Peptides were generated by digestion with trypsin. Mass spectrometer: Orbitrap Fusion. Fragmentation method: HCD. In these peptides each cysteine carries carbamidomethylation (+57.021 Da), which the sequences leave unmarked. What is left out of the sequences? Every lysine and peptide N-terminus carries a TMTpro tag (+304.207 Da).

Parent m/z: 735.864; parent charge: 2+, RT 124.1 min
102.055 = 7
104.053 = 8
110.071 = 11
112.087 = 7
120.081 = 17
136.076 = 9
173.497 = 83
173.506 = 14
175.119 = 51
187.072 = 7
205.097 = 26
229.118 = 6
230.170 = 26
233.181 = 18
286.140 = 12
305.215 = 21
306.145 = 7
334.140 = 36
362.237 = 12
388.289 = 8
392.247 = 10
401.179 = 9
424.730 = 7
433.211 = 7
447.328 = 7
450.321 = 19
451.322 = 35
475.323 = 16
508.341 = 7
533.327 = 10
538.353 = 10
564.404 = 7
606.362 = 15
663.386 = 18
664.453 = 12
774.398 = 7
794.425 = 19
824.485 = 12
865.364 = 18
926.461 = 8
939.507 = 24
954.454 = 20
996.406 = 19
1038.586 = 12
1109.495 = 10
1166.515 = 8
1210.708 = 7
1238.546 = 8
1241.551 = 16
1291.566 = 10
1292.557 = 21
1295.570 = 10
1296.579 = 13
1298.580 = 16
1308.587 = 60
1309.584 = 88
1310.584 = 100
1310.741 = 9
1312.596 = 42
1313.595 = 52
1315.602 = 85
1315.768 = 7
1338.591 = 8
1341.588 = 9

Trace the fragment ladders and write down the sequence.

The precursor has m/z 735.864 and charge 2+, which gives a neutral mass of 1469.713 Da.

y ions, from the C-terminus, starting at water plus a proton (19.018):
y1 175.119: +156.101 = R
y(n) 865.364: +690.245 = a gap of unknown composition
y(n) 996.406: +131.042 = M
y(n) 1109.495: +113.089 = L/I
Step from the final y ion to the whole peptide (MH+): 361.23 = G with the terminal +304.21

In the b series, reading runs from the N-terminus and begins at a proton (1.007):
b1 362.237: +361.230 = G with the terminal +304.21
b2 475.323: +113.086 = L/I
b3 606.362: +131.039 = M
b4 663.386: +57.024 = G
b5 794.425: +131.039 = M
b6 954.454: +160.029 = C(+57.02)

Given the precursor mass, the b ion at 954.454 and the y ion at 175.119 break bonds that are 342.16 apart: a gap of unknown composition

From these steps alone: GLMGMC{342.16}R. L stands for leucine or isoleucine, which have the same mass.

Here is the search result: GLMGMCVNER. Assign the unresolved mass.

342.16 Da is VNE, whose residues add up to 342.154.
The whole peptide comes to 1469.711 Da, against 1469.713 measured.

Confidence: almost certain, 99%
Annotated peaks: y1 175.119, y7 865.364, y8 996.406, y9 1109.495, b1 362.237, b2 475.323, b3 606.362, b4 663.386, b5 794.425, b6 954.454, y3-NH3 401.179, a2 447.328, a6 926.461, imm E 102.055, imm M 104.053, imm R-NH3 112.087, tag ion 305.215